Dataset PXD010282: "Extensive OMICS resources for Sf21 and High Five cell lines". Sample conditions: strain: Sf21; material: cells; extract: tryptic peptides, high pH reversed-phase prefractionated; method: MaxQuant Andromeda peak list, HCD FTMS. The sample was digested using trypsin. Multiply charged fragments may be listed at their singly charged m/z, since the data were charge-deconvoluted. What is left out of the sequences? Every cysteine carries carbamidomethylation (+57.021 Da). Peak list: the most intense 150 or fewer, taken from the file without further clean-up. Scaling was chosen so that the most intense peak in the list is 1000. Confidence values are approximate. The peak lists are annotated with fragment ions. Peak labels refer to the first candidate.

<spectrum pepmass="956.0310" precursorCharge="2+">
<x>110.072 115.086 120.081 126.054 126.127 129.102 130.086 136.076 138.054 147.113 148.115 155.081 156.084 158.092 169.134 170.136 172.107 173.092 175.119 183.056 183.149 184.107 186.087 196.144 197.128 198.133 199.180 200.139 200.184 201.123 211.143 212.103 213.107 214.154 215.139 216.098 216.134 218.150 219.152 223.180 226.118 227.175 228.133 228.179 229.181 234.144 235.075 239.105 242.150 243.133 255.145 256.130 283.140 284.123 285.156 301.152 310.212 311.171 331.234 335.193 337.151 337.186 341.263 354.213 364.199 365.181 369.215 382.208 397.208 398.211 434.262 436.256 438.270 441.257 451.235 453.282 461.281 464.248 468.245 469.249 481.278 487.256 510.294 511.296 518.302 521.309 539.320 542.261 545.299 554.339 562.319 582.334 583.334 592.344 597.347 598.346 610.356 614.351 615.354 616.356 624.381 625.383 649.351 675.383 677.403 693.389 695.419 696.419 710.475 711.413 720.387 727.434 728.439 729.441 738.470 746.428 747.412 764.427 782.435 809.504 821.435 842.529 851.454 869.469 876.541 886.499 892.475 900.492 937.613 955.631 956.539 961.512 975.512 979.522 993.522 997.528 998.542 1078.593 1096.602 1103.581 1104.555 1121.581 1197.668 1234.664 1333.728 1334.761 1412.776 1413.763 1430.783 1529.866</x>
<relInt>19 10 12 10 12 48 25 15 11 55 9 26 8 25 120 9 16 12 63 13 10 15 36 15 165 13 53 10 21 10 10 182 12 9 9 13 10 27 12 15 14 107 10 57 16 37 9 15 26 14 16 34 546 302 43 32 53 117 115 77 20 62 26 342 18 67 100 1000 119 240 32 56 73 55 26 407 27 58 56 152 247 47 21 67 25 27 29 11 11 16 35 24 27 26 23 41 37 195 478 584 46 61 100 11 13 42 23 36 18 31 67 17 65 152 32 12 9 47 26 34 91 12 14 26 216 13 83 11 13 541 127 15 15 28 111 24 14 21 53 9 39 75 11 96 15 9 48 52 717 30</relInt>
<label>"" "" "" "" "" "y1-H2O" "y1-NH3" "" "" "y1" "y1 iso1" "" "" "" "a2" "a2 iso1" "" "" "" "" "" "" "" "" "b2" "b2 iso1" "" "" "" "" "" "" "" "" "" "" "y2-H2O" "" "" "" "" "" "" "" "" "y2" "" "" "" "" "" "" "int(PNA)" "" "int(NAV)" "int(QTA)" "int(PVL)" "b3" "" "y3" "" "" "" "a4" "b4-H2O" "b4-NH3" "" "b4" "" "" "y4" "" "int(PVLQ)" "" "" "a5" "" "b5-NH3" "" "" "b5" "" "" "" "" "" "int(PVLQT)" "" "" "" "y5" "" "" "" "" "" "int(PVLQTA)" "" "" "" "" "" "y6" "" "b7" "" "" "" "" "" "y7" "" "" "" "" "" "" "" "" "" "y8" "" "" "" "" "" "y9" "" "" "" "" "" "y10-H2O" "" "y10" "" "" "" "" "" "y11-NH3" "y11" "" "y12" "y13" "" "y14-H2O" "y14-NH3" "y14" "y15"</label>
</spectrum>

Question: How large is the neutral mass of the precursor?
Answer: M = (m/z − 1.00728) × 2 = 1910.047 Da.

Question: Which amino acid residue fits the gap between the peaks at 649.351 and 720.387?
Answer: A gap of 71.036 fits alanine (A), residue mass 71.037.

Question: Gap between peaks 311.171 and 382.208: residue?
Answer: The residue mass of alanine (A) is 71.037, which matches the gap of 71.037.

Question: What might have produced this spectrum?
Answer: VPNAVPVLQTATASQVTSK
Match confidence: 99%
Runners-up: none found

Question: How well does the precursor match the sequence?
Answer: We calculate m/z 956.0309, so the error is +0.1 ppm.

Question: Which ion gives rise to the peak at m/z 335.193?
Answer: Ion: y3. m/z: 335.193. Corresponds to the last 3 residues (TSK), charge 1+.